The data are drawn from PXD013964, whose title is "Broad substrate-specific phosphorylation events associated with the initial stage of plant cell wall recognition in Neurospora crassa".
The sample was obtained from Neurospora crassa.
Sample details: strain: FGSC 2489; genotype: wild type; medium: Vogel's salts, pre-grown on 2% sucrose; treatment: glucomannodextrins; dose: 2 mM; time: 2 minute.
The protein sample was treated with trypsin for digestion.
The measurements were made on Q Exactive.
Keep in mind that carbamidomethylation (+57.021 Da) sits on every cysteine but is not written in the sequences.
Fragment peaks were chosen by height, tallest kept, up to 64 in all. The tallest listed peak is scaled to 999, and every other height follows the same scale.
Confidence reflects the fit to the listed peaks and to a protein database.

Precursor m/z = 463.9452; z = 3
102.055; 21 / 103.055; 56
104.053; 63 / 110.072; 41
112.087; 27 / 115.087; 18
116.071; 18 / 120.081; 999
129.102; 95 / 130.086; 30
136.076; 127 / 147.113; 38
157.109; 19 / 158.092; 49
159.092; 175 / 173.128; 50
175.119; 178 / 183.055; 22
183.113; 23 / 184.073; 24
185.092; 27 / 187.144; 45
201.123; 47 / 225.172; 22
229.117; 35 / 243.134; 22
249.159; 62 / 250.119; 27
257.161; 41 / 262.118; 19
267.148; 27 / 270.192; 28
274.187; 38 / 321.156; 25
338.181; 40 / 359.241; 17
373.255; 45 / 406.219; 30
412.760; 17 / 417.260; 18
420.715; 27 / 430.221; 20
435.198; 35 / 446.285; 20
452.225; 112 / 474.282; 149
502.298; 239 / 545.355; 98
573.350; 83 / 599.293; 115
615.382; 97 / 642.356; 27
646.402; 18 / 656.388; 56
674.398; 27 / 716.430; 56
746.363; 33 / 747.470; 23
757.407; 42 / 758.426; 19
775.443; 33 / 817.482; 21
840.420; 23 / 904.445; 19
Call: none found